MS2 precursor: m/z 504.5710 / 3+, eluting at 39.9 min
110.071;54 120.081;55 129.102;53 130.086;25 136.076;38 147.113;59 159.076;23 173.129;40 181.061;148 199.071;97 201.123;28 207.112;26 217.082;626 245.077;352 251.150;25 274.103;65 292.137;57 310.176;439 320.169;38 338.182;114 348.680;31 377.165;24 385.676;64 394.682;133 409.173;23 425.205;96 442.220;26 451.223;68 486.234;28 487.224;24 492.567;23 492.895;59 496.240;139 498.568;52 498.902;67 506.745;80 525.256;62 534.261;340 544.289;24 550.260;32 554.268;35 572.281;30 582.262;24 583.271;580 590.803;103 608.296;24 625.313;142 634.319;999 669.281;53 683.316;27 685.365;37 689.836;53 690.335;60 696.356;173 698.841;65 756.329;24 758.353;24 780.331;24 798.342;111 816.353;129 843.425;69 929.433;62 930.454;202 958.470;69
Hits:
1. DESLHSFLSADYK - confident, 99%
Monoisotopic mass: 1510.6940 Da
Precursor mass error: -1.9 ppm
Matched intensity: 83%
Neutral mass: 1510.691 Da
Order taken from the database: none
Peak assignments: y1 (147.113) | y2 (310.176) | y3 (425.205) | y4 (496.240) | y5 (583.271) | y5(2+) (292.137) | y6 (696.356) | y6(2+) (348.680) | y7 (843.425) | y8 (930.454) | y9(2+) (534.261) | y10(2+) (590.803) | y11(2+) (634.319) | y12(2+) (698.841) | b2 (245.077) | b6 (669.281) | b7 (816.353) | b8 (929.433) | y1-18 (129.102) | y1-17 (130.086) | y9-18(2+) (525.256) | y11-18(2+) (625.313) | y12-18(2+) (689.836) | b7-18 (798.342) | a2 (217.082) | parent-18(3+) (498.568) | int SA (159.076) | int SL-28 (173.129) | int SL (201.123) | int LH (251.150) | int SAD (274.103) | int SLH-18 (320.169) | int SLH (338.182) | imm. H (110.071) | imm. F (120.081) | imm. Y (136.076) | parent-18(3+)+i (498.902) | y12-18(2+)+i (690.335)

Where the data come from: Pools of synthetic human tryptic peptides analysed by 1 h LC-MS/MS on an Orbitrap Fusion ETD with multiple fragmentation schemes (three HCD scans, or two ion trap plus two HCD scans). Recorded for this sample: run type: standard. These are HCD spectra. Origin: chemical peptide synthesis.